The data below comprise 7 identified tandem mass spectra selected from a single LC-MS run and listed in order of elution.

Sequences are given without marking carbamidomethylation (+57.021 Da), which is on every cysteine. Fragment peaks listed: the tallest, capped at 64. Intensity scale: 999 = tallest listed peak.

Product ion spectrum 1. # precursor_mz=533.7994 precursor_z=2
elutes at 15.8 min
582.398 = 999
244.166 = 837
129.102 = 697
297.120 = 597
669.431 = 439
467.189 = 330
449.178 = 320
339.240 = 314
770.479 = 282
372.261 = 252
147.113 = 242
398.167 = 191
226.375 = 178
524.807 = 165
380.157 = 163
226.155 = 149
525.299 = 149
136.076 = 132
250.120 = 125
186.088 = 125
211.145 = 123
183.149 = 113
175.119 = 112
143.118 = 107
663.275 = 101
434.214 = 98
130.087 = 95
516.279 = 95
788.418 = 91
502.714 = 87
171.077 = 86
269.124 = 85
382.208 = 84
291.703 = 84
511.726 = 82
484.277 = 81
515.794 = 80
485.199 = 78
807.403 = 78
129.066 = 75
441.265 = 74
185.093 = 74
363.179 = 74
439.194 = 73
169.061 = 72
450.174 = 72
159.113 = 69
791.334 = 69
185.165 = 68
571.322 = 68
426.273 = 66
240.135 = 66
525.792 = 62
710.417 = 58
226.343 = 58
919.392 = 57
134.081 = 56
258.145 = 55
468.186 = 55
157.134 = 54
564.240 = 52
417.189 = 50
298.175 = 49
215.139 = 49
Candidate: (-17.03)-QGQTSPIKPK 0.99
Modified residues: cyclisation to pyroglutamate on the N-terminus
Molecular formula: C47H79N13O15
Error: +2.2 ppm
Bonds covered: 7 of 9
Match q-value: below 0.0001
What each peak is:
- 129.102: y1-H2O
- 130.087: y1-NH3
- 147.113: y1
- 169.061: b2
- 183.149: int. PI-CO
- 185.093: int. SP
- 186.088: int. GQ
- 211.145: int. PI
- 226.155: y2-H2O
- 244.166: y2
- 269.124: a3
- 291.703: y5 2+
- 297.120: b3
- 298.175: int. SPI
- 339.240: int. PIK
- 372.261: y3
- 380.157: b4-H2O
- 398.167: b4
- 426.273: int. SPIK
- 467.189: b5-H2O
- 485.199: b5
- 564.240: b6-H2O
- 582.398: y5
- 669.431: y6
- 770.479: y7

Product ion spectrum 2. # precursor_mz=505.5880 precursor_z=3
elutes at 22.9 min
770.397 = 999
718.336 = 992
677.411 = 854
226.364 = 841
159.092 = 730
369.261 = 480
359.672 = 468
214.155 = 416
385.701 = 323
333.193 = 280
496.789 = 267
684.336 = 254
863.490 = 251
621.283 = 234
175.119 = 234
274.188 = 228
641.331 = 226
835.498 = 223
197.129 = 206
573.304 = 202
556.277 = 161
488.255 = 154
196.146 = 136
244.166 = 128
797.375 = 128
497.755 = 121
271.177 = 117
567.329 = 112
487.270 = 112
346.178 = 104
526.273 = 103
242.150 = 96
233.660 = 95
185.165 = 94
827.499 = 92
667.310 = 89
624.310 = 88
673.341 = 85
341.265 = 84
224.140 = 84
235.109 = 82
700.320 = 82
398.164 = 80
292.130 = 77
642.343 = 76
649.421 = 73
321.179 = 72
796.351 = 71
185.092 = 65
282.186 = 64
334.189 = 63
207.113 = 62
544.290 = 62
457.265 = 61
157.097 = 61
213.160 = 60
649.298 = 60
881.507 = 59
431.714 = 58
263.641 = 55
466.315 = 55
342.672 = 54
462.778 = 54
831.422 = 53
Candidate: KYTYQLPGNESSK 0.90
Modified residues: none
Molecular formula: C67H103N17O23
Error: +0.6 ppm
Bonds covered: 5 of 12
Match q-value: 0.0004
What each peak is:
- 321.179: y3
- 342.672: b5 2+
- 359.672: y7 2+
- 556.277: b4
- 621.283: y6
- 667.310: b5-NH3
- 684.336: b5
- 700.320: y7-H2O
- 718.336: y7
- 831.422: y8
Another precursor seems to contribute: RVLPPNWK/2 at m/z 505.30, with y2 333.193, b3 369.261, b4 466.315, y4 544.290, b6 677.411, b7 863.490

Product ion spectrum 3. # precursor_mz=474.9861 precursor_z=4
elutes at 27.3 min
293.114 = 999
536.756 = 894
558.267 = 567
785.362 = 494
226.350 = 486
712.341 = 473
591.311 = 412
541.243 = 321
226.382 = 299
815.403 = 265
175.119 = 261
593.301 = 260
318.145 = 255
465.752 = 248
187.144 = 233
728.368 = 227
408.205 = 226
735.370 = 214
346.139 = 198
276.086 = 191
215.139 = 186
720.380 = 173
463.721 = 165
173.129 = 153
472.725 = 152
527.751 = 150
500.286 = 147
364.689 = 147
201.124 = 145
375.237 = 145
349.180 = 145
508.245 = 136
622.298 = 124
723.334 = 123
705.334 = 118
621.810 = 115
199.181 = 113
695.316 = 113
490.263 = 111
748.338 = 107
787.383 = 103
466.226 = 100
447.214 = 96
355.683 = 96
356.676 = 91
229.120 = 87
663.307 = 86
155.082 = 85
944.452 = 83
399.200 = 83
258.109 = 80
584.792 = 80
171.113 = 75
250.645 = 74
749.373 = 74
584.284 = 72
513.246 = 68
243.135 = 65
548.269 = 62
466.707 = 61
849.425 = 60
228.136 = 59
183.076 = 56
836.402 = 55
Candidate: KWENPGLGAESHTDSLR 0.99
Modified residues: none
Molecular formula: C81H125N25O28
Error: +1.4 ppm
Bonds covered: 12 of 16
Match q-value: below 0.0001
What each peak is:
- 155.082: int. PG
- 171.113: int. GL
- 173.129: int. SL-CO
- 175.119: y1
- 201.124: int. SL
- 228.136: int. GLG
- 258.109: int. GAE
- 355.683: y6-H2O 2+
- 356.676: b6 2+
- 364.689: y6 2+
- 375.237: y3
- 399.200: y7-H2O 2+
- 408.205: y7 2+
- 463.721: y8-H2O 2+
- 472.725: y8 2+
- 490.263: y4
- 508.245: y9 2+
- 527.751: y10-H2O 2+
- 536.756: y10 2+
- 541.243: b4-NH3
- 558.267: b4
- 591.311: y5
- 593.301: y11 2+
- 621.810: y12 2+
- 695.316: b6-NH3
- 712.341: b6
- 728.368: y6
- 815.403: y7
- 944.452: y8

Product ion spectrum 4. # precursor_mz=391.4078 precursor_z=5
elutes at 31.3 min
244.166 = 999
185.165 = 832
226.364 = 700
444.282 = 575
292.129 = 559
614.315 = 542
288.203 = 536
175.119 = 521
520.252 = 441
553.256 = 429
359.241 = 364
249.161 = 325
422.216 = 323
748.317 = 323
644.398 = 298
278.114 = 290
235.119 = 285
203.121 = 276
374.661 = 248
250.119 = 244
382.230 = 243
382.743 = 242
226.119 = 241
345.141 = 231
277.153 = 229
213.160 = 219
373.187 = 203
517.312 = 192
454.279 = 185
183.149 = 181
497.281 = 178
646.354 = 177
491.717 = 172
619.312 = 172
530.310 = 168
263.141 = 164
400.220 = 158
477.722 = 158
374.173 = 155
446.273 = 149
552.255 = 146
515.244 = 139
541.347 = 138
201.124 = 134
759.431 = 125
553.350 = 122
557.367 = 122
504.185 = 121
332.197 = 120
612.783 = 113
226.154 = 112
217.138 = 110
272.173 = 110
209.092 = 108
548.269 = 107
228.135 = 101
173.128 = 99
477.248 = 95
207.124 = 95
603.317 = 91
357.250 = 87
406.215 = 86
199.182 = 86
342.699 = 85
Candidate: LVPNHHFDPHLEASALR 0.99
Modified residues: none
Molecular formula: C88H133N27O24
Error: +0.5 ppm
Bonds covered: 9 of 16
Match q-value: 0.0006
What each peak is:
- 175.119: y1
- 185.165: a2
- 213.160: b2
- 288.203: y2
- 359.241: y3
- 446.273: y4
- 477.248: int. PHLE
- 497.281: y9 2+
- 517.312: y5
- 646.354: y6
- 748.317: int. PNHHFD
- 759.431: y7

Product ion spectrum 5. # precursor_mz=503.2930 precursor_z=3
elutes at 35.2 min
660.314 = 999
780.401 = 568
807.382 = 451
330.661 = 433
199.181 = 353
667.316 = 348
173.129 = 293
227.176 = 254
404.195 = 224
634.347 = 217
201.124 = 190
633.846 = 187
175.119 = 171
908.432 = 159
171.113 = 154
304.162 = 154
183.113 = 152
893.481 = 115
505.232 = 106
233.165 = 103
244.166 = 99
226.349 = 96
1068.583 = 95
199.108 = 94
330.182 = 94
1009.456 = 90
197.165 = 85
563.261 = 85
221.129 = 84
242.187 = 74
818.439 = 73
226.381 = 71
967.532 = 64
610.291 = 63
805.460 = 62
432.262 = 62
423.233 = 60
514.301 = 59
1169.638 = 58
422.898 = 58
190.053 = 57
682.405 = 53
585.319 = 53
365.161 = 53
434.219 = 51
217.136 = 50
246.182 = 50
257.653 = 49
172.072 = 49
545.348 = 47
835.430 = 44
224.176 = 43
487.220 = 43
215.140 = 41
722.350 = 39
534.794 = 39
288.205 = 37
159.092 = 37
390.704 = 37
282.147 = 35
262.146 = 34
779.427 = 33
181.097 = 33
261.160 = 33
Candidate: KLPTTGEVHIWVK 0.90
Modified residues: none
Molecular formula: C71H114N18O18
Error: +0.9 ppm
Bonds covered: 8 of 12
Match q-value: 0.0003
What each peak is:
- 159.092: immonium W
- 224.176: b2-H2O
- 242.187: b2
- 246.182: y2
- 422.898: y11 3+
- 423.233: y11 3+ iso1
- 432.262: y3
- 534.794: y9 2+
- 545.348: y4
- 585.319: y10 2+
- 633.846: y11 2+
- 634.347: y11 2+ iso1
- 682.405: y5
- 893.481: y7-NH3
- 967.532: y8
- 1068.583: y9
- 1169.638: y10
Another precursor seems to contribute: VTFPECVR/2 at m/z 504.25, with y1 175.119, b2 201.124, y3 434.219, y4 563.261, y5 660.314, y6 807.382, y7 908.432

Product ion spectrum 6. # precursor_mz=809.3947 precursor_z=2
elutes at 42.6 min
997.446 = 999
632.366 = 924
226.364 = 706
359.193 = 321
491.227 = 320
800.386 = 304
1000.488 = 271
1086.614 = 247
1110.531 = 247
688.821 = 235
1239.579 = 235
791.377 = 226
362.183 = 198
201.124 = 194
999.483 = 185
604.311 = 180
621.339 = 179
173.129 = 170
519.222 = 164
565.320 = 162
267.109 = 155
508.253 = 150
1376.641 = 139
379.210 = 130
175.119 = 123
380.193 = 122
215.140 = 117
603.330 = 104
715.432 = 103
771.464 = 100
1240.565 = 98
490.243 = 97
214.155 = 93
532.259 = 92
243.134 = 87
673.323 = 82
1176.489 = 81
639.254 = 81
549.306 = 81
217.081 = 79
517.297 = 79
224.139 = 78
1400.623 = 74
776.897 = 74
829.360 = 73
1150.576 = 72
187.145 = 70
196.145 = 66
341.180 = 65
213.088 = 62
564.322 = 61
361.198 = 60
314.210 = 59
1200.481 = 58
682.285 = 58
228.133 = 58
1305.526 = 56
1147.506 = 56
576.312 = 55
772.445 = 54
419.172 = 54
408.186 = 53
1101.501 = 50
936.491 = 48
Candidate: QLHEIPAFYCPDK 0.99
Modified residues: only the fixed ones
Molecular formula: C74H108N18O21S
Error: +5.6 ppm
Bonds covered: 8 of 12
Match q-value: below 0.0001
What each peak is:
- 213.088: int. PD
- 214.155: a2
- 215.140: int. EI-CO
- 224.139: b2-H2O
- 243.134: int. EI
- 267.109: int. HE
- 341.180: y3-H2O
- 359.193: y3
- 361.198: b3-H2O
- 362.183: b3-NH3
- 379.210: b3
- 380.193: int. LHE
- 490.243: b4-H2O
- 491.227: b4-NH3
- 508.253: b4
- 519.222: y4
- 603.330: b5-H2O
- 604.311: b5-NH3
- 621.339: b5
- 682.285: y5
- 688.821: y11 2+
- 800.386: parent-H2O 2+
- 829.360: y6
- 936.491: b8
- 997.446: y8
- 1110.531: y9
- 1239.579: y10
- 1376.641: y11

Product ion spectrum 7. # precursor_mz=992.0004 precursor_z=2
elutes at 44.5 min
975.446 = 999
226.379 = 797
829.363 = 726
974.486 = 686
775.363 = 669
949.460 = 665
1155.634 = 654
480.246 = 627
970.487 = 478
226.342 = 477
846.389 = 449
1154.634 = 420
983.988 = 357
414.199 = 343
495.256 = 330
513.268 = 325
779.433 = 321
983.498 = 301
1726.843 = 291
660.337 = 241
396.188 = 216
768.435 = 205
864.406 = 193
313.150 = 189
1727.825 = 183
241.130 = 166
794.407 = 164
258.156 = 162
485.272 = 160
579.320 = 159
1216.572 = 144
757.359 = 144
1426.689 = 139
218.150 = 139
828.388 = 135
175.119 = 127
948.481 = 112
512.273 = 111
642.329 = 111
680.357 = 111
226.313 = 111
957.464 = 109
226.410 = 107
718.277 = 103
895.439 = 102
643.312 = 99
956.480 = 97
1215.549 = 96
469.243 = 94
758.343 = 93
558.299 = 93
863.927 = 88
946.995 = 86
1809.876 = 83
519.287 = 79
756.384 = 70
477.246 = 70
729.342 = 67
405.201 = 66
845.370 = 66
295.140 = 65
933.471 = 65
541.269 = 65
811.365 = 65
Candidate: TRPACQDWTVPLPASAGR 0.90
Modified residues: only the fixed ones
Molecular formula: C85H135N27O26S
Error: +3.5 ppm
Bonds covered: 5 of 17
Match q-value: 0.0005
What each peak is:
- 175.119: y1
- 241.130: b2-NH3
- 258.156: b2
- 541.269: y6-NH3
- 558.299: y6
- 768.435: y8
- 829.363: b7
- 1154.634: y11
- 1215.549: b10

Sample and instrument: Organism(s): Homo sapiens. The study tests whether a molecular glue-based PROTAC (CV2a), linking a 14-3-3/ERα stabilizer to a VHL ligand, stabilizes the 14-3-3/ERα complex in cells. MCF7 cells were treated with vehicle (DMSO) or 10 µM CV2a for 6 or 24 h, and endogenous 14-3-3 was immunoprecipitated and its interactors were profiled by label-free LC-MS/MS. Pan-14-3-3 antibody immunoprecipitation from 1 mg lysate on protein A/G magnetic beads, on-bead trypsin digestion, C18 desalting; nanoLC C18 50 cm, 68 min gradient, Orbitrap Exploris 480, DDA HCD positive mode. The sample: strain: MCF7; material: cells; extract: pan-14-3-3 immunoprecipitation. The digest was prepared with trypsin. Instrument: Orbitrap Exploris 480 (fragmentation by HCD).